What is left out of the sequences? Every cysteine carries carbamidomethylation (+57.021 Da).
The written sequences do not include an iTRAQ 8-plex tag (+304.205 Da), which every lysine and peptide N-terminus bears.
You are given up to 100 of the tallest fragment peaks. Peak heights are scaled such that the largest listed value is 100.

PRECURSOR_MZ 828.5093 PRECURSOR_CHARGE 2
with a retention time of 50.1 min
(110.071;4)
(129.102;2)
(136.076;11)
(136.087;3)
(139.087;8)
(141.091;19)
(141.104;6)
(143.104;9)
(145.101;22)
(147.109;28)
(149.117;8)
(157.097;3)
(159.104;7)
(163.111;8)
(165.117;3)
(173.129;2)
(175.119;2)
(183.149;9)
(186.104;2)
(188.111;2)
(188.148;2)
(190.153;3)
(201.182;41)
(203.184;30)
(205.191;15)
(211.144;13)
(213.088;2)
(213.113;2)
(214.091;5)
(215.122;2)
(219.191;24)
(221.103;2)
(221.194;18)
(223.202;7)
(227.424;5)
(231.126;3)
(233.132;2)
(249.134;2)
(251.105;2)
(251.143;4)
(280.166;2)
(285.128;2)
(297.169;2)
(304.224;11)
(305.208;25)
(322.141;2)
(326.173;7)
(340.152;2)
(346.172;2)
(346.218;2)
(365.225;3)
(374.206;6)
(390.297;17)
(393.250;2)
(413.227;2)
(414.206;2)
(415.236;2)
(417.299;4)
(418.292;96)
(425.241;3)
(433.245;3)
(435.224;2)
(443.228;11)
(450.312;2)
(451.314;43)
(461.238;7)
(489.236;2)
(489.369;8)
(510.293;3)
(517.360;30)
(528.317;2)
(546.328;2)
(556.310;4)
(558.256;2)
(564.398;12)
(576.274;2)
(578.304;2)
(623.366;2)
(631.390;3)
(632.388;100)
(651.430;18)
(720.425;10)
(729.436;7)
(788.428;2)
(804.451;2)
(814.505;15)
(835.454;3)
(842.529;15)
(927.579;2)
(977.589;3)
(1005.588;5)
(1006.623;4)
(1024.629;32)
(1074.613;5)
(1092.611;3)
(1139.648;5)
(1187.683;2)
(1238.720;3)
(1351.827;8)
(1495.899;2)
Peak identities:
  451.314 y1 +K
  564.398 y2 +I
  651.430 y3 +S
  927.579 y5 +LY
  1024.629 y6 +P
  1139.648 y7 +D
  1238.720 y8 +V
  418.292 b1 +L
  517.360 b2 +V
  632.388 b3 +D
  729.436 b4 +P
  842.529 b5 +L
  1005.588 b6 +Y
  1092.611 b7 +S
  1006.623 y6-H2O
  1074.613 b7-H2O
  1187.683 b8-H2O
  390.297 a1
  489.369 a2
  977.589 a6
  183.149 PL-CO internal
  211.144 PL internal
  374.206 PLY internal
  461.238 PLYS internal
  136.076 Imm-Y
  305.208 cleaved tag
Sequence: LVDPLYSIK (99%)
Chemical formula: C64[13C]14H130N16[15N]2O20 | Calculated mass: 1655.0119 Da | Precursor mass error: -4.7 ppm | Share of listed intensity explained: 52% | Cleavages seen: 8 of 8 | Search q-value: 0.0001

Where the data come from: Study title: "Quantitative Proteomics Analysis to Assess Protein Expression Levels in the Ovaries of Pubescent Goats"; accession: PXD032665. The origin of the sample is Capra hircus. Sample conditions: strain: Anhui white goat; material: ovary; itraq mix: prepubertal and pubertal ovaries. The protease used was trypsin. Measured on Q Exactive HF.